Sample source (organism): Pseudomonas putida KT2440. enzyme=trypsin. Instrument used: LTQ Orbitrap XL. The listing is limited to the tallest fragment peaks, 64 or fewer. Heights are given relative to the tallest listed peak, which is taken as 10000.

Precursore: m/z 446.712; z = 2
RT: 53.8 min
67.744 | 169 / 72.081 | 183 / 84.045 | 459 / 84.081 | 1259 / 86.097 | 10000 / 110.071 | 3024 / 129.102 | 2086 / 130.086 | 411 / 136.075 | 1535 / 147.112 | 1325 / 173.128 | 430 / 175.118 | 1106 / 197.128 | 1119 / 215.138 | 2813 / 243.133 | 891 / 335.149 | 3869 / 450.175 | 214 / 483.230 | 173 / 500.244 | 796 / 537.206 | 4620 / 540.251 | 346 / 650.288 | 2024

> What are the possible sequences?
ELISDC(+57.02)R
Assignment confidence: 99%
Next best: none close

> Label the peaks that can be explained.
175.118 [y1], 335.149 [y2], 450.175 [y3], 537.206 [y4], 650.288 [y5], 243.133 [b2], 215.138 [a2], 84.045 [E-H2O immonium], 86.097 [L/I immonium]

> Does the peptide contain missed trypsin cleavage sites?
None were missed.

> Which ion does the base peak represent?
The peak at m/z 86.097 belongs to L/I immonium, i.e. the immonium ion of leucine or isoleucine.